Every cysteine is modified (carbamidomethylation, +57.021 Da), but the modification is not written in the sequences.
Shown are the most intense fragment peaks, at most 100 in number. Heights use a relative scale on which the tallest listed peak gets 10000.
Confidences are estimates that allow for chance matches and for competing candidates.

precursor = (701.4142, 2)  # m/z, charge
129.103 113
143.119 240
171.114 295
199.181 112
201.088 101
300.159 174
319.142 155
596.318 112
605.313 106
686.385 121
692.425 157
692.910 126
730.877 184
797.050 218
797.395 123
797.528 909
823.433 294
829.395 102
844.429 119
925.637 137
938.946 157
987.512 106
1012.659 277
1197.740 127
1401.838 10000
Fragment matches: 1401.838 is precursor, 797.528 is y7, 1012.659 is y9, 319.142 is b3, 925.637 is y8, 1197.740 is y11, 692.910 is precursor-NH3^2+, 605.313 is b6
Possible peptides: {"FGNASKPLLLSVR": 0.90}
Mods: none
Chemical formula: C64H108N18O17
Share of listed intensity explained: 81%
Backbone bonds with an ion: 5 of 12
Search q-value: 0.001
Neutral mass: 1400.814 Da

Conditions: Source species: Diplonema papillatum. Nitrogen cavitation lysis, sucrose gradient separation of cytosol and mitochondria; urea lysis, reduction, alkylation, trypsin digestion, C18 microtip cleanup; nanoLC C18 2 h gradient, Orbitrap Elite DDA Top15 HCD, label-free. Recorded for this sample: strain: ATCC 50162; material: cells; medium: ocean salt medium with 1% horse serum and 0.04% yeast extract; time: late exponential phase. The peptides result from digestion with trypsin. The data come from LTQ Orbitrap Elite. Fragment peaks have been charge-reduced to 1+ wherever their charge could be determined.